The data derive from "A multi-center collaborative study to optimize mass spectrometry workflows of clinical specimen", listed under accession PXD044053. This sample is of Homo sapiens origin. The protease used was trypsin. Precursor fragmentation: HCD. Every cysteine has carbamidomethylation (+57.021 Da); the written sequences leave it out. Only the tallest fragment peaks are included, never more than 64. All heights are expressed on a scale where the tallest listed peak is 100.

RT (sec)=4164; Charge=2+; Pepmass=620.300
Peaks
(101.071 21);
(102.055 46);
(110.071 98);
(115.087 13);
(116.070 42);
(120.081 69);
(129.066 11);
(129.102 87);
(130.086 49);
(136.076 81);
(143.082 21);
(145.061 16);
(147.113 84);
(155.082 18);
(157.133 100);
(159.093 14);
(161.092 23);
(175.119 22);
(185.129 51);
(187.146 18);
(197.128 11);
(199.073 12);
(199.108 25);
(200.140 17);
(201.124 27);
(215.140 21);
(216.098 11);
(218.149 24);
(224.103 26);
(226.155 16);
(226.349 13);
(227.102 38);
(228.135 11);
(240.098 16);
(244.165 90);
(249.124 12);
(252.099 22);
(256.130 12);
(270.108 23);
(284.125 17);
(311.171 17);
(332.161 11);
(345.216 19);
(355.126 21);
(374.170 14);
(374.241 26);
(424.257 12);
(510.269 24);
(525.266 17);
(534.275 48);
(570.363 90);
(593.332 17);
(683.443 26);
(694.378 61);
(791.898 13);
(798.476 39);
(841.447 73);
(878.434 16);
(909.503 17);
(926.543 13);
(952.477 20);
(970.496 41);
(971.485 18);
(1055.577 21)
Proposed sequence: DGPEFTFTTPK (99%)
Chemical formula: C57H82N12O19 | Monoisotopic mass: 1238.5819 Da | Explained intensity: 41% | Bond coverage: 8 of 10 | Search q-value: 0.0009 | Protein match: Interleukin-6 receptor subunit beta (IL6ST, P40189) | Residues: 602-612 | Precursor neutral mass: 1238.585 Da | Order taken from the database: D1-G2, F7-T8
Matched peaks: 102.055 is E immonium, 120.081 is F immonium, 129.102 is y1-H2O, 130.086 is y1-NH3, 145.061 is a2, 147.113 is y1, 226.155 is y2-H2O, 244.165 is y2, 252.099 is b3-H2O, 270.108 is b3, 284.125 is internal GPE, 345.216 is y3, 374.170 is internal PEF, 525.266 is y9-H2O²⁺, 534.275 is y9²⁺, 593.332 is y5, 694.378 is y6, 841.447 is y7, 952.477 is y8-H2O, 970.496 is y8
Probably mixed in: ALEQDLPVNIK/2 at m/z 620.35, with 185.129 is b2, 374.241 is y3, 570.363 is y5, 683.443 is y6, 798.476 is y7, 1055.577 is y9